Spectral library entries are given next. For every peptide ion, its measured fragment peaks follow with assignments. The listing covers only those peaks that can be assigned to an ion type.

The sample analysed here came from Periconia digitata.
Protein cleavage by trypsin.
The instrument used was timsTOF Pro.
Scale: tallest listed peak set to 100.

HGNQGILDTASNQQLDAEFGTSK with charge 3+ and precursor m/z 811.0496
2431.136,82 <parent>
2267.001,5 <b(22)-H2O>
2198.007,9 <b(21)>
2179.965,6 <b(21)-H2O>
2096.953,5 <b(20)>
1874.837,18 <b(18)-H2O>
1692.786,15 <b(16)>
1577.754,76 <b(15)>
1560.737,14 <b(15)-NH3>
1464.672,100 <b(14)>
1447.648,36 <b(14)-NH3>
1424.653,33 <y(13)>
1407.632,9 <y(13)-NH3>
1336.617,71 <b(13)>
1319.588,19 <b(13)-NH3>
1223.592,8 <y(11)>
1208.562,14 <b(12)>
1206.540,8 <y(11)-NH3>
1190.542,7 <b(12)-H2O>
1095.530,46 <y(10)>
1094.515,28 <b(11)>
1007.483,50 <b(10)>
989.463,26 <b(10)-H2O>
967.462,67 <y(9)>
946.931,13 <b(18)(2+)>
936.448,14 <b(9)>
918.427,6 <b(9)-H2O>
903.909,5 <y(17)-H2O(2+)>
882.413,6 <b(17)(2+)>
873.899,8 <b(17)-NH3(2+)>
856.390,15 <y(16)(2+)>
854.384,86 <y(8)>
835.398,34 <b(8)>
739.358,34 <y(7)>
720.372,38 <b(7)>
669.311,14 <y(12)(2+)>
668.316,26 <y(6)>
612.293,24 <y(11)(2+)>
607.287,42 <b(6)>
603.284,11 <y(11)-H2O(2+)>
579.292,3 <a(6)>
539.274,35 <y(5)>
538.761,6 <b(11)-H2O(2+)>
494.200,3 <b(5)>
484.239,3 <y(9)(2+)>
468.727,7 <b(9)(2+)>
392.207,17 <y(4)>
335.189,4 <y(3)>
234.142,2 <y(2)>
ID confidence: very strong

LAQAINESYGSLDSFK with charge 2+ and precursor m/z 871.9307
1742.857,86 <parent>
1612.748,12 <y(15)-NH3>
1541.724,64 <y(14)-NH3>
1430.675,27 <y(13)>
1359.636,11 <y(12)>
1246.559,100 <y(11)>
1229.608,7 <b(12)-H2O>
1135.545,10 <b(11) M+1>
1134.542,9 <b(11)>
1132.511,37 <y(10)>
1114.514,8 <y(10)-H2O>
1047.507,10 <b(10)>
1003.467,59 <y(9)>
972.491,10 <b(9)-H2O>
916.442,49 <y(8)>
827.412,9 <b(8)>
810.407,10 <b(8)-NH3>
779.874,9 <y(14)(2+)>
770.862,7 <y(14)-H2O(2+)>
753.376,48 <y(7)>
740.390,27 <b(7)>
723.368,5 <b(7)-NH3>
696.360,15 <y(6)>
611.350,13 <b(6)>
609.320,21 <y(5)>
497.305,58 <b(5)>
496.237,22 <y(4)>
469.310,23 <a(5)>
384.223,36 <b(4)>
381.213,12 <y(3)>
356.229,5 <a(4)>
313.184,19 <b(3)>
294.178,4 <y(2)>
ID confidence: very strong

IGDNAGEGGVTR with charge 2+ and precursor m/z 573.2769
1145.546,100 <parent>
1032.460,48 <y(11)>
1015.443,10 <y(11)-NH3>
975.457,12 <y(10)>
860.416,24 <y(9)>
843.388,2 <y(9)-NH3>
746.377,50 <y(8)>
714.304,2 <b(8)>
675.336,99 <y(7)>
657.293,4 <b(7)>
639.262,2 <b(7)-H2O>
618.316,9 <y(6)>
600.300,2 <y(6)-H2O>
489.273,14 <y(5)>
471.218,12 <b(5)>
454.190,5 <b(5)-NH3>
400.175,5 <b(4)>
258.144,2 <a(3)>
ID confidence: very strong